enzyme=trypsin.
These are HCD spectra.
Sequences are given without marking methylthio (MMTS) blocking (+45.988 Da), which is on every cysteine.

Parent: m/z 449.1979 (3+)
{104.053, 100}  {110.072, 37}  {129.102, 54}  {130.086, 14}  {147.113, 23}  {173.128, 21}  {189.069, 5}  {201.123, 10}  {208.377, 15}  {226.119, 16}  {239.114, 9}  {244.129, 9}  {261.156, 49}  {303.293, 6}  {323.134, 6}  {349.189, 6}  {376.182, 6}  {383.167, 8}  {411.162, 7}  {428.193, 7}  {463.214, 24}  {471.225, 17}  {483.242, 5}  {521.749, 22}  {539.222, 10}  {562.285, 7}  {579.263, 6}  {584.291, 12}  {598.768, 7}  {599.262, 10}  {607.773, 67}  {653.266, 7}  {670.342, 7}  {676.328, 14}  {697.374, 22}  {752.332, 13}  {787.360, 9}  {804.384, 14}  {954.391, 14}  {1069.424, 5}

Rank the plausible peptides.
MGDTHQNVSDNK - 99%

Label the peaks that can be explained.
104.053 → Imm-M
110.072 → Imm-H
129.102 → y1-18
130.086 → y1-17
147.113 → y1
189.069 → b2
239.114 → int(TH)
244.129 → y2-17
261.156 → y2
376.182 → y3
411.162 → int(GDTH)
463.214 → y4
471.225 → y8^2
521.749 → y9^2
562.285 → y5
579.263 → y10^2
598.768 → y11-18^2
599.262 → y11-17^2
607.773 → y11^2
676.328 → y6
787.360 → y7-17
804.384 → y7

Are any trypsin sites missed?
No missed sites.

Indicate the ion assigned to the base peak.
The signal at m/z 104.053 is annotated Imm-M: the immonium ion of methionine.

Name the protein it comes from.
E3 ubiquitin-protein ligase TRIM21 (Trim21, Q62191), residues 315 to 326.

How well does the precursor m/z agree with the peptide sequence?
theoretical_mz=449.1982; error=-0.7 ppm.